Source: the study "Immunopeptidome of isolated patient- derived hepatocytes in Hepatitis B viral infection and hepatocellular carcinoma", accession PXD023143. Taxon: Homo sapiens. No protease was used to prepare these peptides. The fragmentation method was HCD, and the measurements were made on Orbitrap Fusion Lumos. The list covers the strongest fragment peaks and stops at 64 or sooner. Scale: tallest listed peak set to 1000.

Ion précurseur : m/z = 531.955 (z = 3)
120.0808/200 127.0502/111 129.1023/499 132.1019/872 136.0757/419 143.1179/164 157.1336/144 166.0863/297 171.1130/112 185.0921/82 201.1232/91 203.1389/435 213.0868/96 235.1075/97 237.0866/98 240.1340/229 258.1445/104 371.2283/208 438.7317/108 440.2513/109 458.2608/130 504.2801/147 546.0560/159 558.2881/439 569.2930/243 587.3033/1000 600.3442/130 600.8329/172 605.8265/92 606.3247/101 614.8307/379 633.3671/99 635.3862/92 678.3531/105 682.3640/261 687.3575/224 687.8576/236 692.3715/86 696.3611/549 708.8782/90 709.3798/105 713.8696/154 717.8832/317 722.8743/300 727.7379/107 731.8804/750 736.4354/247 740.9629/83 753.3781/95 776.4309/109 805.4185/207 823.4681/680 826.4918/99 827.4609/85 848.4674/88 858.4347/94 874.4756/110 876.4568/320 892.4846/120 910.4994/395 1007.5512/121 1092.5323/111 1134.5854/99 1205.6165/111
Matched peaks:
587.3033: b5
132.1019: y1
731.8804: b13(2+)
823.4681: y7
696.3611: b12(2+)
558.2881: b10(2+)
203.1389: y2
136.0757: imm Y
910.4994: y8
614.8307: b11(2+)
722.8743: b13-H2O(2+)
736.4354: y6
569.2930: b5-H2O
687.8576: b12-H2O(2+) iso1
240.1340: b2-H2O
687.3575: b12-H2O(2+)
371.2283: b3
504.2801: y9(2+)
458.2608: b4
1007.5512: y9
892.4846: y8-H2O
1205.6165: y11-H2O
440.2513: b4-H2O
258.1445: b2
606.3247: b11-H2O(2+) iso1
235.1075: internal YA
753.3781: b7-H2O
635.3862: y5
605.8265: b11-H2O(2+)
201.1232: internal LS
185.0921: internal PS
Match: KELSEPSSTRIYAI (prob. 99%)
Modifications: none
Formula: C70H116N18O24
Calculated monoisotopic mass: 1592.8410 Da
Explained intensity: 64%
Protein: Carbamoyl-phosphate synthase [ammonia], mitochondrial (CPS1, P31327)
Location: 841-854
Measured neutral mass: 1592.843 Da
Order not fixed by the main ion series: K1-E2